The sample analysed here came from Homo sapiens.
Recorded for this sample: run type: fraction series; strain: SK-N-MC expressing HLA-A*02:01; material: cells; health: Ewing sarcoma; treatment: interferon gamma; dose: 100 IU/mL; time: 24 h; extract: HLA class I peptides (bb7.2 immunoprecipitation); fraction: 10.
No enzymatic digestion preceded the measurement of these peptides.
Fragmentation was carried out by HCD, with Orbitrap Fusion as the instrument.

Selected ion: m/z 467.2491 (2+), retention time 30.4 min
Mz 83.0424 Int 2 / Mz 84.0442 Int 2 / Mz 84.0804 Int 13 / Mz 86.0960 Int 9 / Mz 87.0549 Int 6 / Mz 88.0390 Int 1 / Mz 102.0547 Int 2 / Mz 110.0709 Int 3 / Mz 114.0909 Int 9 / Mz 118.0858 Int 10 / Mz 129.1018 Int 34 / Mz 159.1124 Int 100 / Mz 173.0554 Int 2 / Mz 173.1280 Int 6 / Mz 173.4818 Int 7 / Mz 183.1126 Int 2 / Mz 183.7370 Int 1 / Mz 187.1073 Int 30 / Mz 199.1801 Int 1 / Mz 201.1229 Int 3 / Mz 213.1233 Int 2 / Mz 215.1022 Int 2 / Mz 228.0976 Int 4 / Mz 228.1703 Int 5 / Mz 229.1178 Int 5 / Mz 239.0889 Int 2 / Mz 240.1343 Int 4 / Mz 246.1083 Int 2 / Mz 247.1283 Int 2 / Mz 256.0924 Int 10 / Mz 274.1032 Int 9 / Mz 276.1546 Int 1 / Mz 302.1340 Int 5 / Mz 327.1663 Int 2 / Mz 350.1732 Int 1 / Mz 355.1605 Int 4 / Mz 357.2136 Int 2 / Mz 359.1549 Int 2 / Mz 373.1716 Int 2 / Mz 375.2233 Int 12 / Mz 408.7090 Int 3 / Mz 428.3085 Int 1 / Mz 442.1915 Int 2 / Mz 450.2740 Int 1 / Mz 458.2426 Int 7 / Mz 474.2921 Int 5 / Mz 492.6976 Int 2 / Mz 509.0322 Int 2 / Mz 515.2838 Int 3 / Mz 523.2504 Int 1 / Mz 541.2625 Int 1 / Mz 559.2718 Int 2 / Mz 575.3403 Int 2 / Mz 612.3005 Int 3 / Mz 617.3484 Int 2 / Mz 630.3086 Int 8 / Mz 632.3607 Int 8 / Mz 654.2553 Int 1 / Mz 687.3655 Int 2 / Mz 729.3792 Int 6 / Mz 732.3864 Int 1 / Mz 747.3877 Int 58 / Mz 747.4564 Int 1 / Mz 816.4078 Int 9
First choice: SVDGTVKEV (99%)
Modified residues: none
Elemental formula: C39H68N10O16
Theoretical neutral mass: 932.4815 Da
Matched intensity: 73%
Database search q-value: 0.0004
Residues the ladder does not order: S1-V2
Interpreted peaks:
mz,ion
84.0442,imm. E-H2O
84.0804,imm. K-NH3
88.0390,imm. D
102.0547,imm. E
118.0858,y1
159.1124,a2
173.0554,DG internal
173.1280,TV-CO internal
183.1126,TV-H2O internal
187.1073,b2
201.1229,TV internal
215.1022,VD internal
228.1703,VK internal
229.1178,y2-H2O
247.1283,y2
256.0924,DGT-H2O internal
274.1032,DGT internal
302.1340,b3
357.2136,y3-H2O
359.1549,b4
373.1716,VDGT internal
375.2233,y3
408.7090,b8++
442.1915,b5-H2O
458.2426,precursor-H2O++
474.2921,y4
541.2625,b6-H2O
559.2718,b6
575.3403,y5
632.3607,y6
687.3655,b7
729.3792,y7-H2O
747.3877,y7
816.4078,b8